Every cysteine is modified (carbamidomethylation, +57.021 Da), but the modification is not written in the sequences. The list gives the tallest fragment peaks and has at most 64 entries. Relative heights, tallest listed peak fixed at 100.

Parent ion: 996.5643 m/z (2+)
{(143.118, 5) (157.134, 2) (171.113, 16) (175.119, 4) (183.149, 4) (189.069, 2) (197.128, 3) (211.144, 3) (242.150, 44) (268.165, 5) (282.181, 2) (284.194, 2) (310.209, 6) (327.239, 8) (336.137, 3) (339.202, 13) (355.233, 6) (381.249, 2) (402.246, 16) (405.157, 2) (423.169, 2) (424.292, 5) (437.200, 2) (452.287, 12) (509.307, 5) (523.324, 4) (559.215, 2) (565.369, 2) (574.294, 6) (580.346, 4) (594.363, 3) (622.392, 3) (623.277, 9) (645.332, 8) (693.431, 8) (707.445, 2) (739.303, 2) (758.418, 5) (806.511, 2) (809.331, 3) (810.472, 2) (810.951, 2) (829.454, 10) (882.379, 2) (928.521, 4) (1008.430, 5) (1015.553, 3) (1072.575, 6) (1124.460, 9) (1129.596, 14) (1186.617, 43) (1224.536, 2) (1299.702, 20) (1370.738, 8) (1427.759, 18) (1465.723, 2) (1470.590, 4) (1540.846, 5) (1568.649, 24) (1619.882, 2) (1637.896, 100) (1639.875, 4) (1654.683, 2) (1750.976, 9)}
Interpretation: AVALPLGALGGGSVALAGDGGLR
Confidence: near certain
Calculated monoisotopic mass: 1991.1164 Da
Precursor mass error: -1.2 ppm
Cleavages seen: 18 of 22
Source protein: PB1 domain-containing protein (NEMVEDRAFT_v1g243127, A7S631)
Residues: 160-182
Species: Nematostella vectensis
Stretches of unproven order: A1-V2, G18-D19, G20-L22
Assignments:
175.119  y1 +R
402.246  y4 +GGL
574.294  y6 +GD
645.332  y7 +A
758.418  y8 +L
829.454  y9 +A
928.521  y10 +V
1015.553  y11 +S
1072.575  y12 +G
1129.596  y13 +G
1186.617  y14 +G
1299.702  y15 +L
1370.738  y16 +A
1427.759  y17 +G
1540.846  y18 +L
1637.896  y19 +P
1750.976  y20 +L
171.113  b2 +AV
242.150  b3 +A
355.233  b4 +L
452.287  b5 +P
565.369  b6 +L
622.392  b7 +G
693.431  b8 +A
806.511  b9 +L
1619.882  y19-H2O
143.118  a2
327.239  a4
424.292  a5
183.149  int(LP-CO)
211.144  int(LP)
268.165  int(PLG)
282.181  int(ALP)
339.202  int(PLGA)
381.249  int(VALP)
509.307  int(PLGALG)

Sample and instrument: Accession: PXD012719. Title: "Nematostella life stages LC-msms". The biological source of the sample is Nematostella vectensis. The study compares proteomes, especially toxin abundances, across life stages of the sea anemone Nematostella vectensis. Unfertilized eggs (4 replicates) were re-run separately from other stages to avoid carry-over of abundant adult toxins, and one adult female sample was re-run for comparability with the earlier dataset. Proteins were digested with trypsin. Instrument used: Q Exactive. Multiply charged fragments may be listed at their singly charged m/z, since the data were charge-deconvoluted.